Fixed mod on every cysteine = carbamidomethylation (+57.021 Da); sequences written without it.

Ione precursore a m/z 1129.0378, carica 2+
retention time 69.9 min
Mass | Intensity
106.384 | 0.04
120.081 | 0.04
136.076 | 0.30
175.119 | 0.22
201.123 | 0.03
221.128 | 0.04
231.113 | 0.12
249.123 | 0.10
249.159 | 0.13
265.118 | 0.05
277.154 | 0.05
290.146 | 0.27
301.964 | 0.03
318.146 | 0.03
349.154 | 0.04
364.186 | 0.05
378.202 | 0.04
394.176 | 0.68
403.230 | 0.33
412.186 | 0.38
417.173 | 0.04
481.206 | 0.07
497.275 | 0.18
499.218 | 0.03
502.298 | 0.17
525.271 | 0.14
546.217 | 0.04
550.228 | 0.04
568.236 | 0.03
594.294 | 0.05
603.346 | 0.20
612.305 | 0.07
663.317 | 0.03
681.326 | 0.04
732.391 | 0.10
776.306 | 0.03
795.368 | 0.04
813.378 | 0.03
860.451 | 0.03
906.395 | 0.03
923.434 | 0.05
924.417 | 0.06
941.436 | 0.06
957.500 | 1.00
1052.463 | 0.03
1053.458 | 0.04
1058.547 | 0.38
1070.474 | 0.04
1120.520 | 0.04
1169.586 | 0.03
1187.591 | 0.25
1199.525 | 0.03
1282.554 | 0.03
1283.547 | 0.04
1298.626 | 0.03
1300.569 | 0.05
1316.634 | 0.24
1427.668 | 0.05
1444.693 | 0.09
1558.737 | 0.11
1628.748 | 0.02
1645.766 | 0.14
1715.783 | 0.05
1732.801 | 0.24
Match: FTYISSNQEETPQETVIDR, confident
Molecular formula: C97H149N25O37; Calculated mass: 2256.0546 Da; Cleavages seen: 17 of 18; Observed mass: 2256.061 Da
Peak annotations: 957.500 -> y_8; 394.176 -> b_3-H2O; 412.186 -> b_3; 1058.547 -> y_9; 403.230 -> y_3; 136.076 -> imm Y; 290.146 -> y_2; 1187.591 -> y_10; 1732.801 -> y_15; 1316.634 -> y_11; 175.119 -> y_1; 603.346 -> y_5; 497.275 -> a_4; 502.298 -> y_4; 525.271 -> b_4; 1645.766 -> y_14; 249.159 -> internal-YI-CO; 231.113 -> b_2-H2O; 1558.737 -> y_13; 732.391 -> y_6; 249.123 -> b_2; 1444.693 -> y_12; 612.305 -> b_5; 941.436 -> b_8; 924.417 -> b_8-NH3; 277.154 -> internal-YI; 364.186 -> internal-YIS; 265.118 -> internal-TY; 1427.668 -> y_12-NH3; 594.294 -> y_10^2; 1715.783 -> y_15-NH3; 1300.569 -> b_11; 378.202 -> internal-TYI; 1120.520 -> prec-NH3^2; 120.081 -> imm F; 221.128 -> a_2; 417.173 -> internal-SSNQ; 795.368 -> b_7-H2O; 681.326 -> b_6-H2O; 1053.458 -> b_9-NH3; 1283.547 -> b_11-NH3; 1070.474 -> b_9; 1169.586 -> y_10-H2O; 1282.554 -> b_11-H2O; 1298.626 -> y_11-H2O; 1052.463 -> b_9-H2O; 813.378 -> b_7; 1199.525 -> b_10; 860.451 -> y_7; 201.123 -> internal-IS; 1628.748 -> y_14-NH3

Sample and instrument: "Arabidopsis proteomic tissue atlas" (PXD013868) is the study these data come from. The sample was obtained from Arabidopsis thaliana. Conditions of this sample: strain: Columbia-0; genotype: wild type. The enzyme used for digestion was trypsin. The instrument was Q Exactive HF, and the fragmentation method was HCD.